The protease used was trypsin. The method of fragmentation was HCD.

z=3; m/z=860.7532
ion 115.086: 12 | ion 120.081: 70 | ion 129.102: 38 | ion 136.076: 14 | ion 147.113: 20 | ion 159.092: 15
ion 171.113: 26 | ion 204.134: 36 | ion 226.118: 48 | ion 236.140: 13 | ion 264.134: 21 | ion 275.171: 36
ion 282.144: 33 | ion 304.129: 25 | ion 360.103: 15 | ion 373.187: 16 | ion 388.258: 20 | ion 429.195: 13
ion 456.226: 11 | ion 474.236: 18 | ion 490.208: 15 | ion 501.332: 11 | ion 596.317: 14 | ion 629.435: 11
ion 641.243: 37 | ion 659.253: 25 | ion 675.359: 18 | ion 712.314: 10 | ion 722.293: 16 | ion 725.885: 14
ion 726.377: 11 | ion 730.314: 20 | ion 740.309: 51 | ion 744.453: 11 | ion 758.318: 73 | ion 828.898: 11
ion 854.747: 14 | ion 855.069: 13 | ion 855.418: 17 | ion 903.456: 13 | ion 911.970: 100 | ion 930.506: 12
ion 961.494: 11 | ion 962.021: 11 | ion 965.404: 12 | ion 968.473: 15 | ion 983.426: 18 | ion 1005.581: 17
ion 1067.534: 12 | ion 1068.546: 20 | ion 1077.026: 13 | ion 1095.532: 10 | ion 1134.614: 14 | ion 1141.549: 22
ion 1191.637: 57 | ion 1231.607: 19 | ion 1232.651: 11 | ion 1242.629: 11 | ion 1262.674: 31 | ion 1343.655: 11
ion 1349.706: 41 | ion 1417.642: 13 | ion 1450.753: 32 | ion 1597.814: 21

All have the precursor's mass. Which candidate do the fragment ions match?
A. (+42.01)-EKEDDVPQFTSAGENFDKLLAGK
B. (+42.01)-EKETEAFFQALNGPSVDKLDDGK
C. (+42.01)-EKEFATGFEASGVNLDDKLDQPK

The answer is A, (+42.01)-EKEDDVPQFTSAGENFDKLLAGK. b and y ions with a match: 23 for A, 6 for B and 2 for C.

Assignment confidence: high, 99%
Peak identities:
911.970 y17++
758.318 b6
120.081 imm. F
1191.637 y11
740.309 b6-H2O
226.118 PQ internal
1349.706 y13
129.102 y1-H2O
641.243 b5-H2O
275.171 y3
204.134 y2
282.144 b2-H2O
1450.753 y14
1262.674 y12
659.253 b5
1597.814 y15
388.258 y4
147.113 y1
474.236 PQFT internal
675.359 y13++
983.426 b8
1005.581 y9
373.187 PQF internal
360.103 EDD internal
725.885 y14++
1134.614 y10
596.317 y11++
854.747 p-H2O+++
429.195 b3
855.069 p-NH3+++
903.456 y17-NH3++
1067.534 y20-H2O++
965.404 b8-H2O
744.453 y7
629.435 y6
501.332 y5
961.494 y18++